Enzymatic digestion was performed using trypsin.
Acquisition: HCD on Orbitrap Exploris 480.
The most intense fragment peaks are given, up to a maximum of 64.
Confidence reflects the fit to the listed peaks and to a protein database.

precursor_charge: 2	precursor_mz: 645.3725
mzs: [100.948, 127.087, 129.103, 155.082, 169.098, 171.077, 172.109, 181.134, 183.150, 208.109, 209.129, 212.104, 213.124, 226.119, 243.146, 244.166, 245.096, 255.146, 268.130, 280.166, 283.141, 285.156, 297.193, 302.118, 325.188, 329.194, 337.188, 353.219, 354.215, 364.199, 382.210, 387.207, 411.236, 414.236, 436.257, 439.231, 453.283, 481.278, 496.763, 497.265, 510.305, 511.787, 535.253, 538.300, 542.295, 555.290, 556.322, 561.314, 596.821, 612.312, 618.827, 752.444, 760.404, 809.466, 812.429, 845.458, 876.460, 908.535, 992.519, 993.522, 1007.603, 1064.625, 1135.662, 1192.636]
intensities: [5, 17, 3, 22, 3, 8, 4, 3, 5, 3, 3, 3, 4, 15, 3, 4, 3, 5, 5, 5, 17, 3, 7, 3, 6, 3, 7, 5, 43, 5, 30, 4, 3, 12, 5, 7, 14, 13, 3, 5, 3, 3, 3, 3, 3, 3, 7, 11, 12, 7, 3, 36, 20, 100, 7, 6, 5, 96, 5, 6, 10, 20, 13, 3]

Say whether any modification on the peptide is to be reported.
No, none.

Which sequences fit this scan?
GPAGVVGPVGAVGPR, 0.99

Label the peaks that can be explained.
y9 = 809.466 | y10 = 908.535 | a5 = 354.215 | y8 = 752.444 | b5 = 382.210 | b2 = 155.082 | y12 = 1064.625 | a2 = 127.087 | b4 = 283.141 | b3 = 226.119 | a6 = 453.283 | y13 = 1135.662 | b6 = 481.278 | y11 = 1007.603 | y6 = 556.322 | int PAGV = 325.188 | y2-NH3 = 255.146 | b5-H2O = 364.199 | int VVGP = 353.219 | y4-NH3 = 411.236 | b7 = 538.300 | y3 = 329.194 | b3-H2O = 208.109 | int PA = 169.098 | a7 = 510.305 | int GAVG = 285.156

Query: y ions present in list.
y3, y6, y8, y9, y10, y11, y12 and y13.

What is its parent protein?
Collagen type I alpha 2 chain (COL1A2, A0A8C8XMR9, Panthera leo), residues 983 to 997; the same sequence is also encoded elsewhere (other genes: 1).

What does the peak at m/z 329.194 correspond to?
That peak, m/z 329.194, is y3: the last 3 residues (GPR), charge 1+.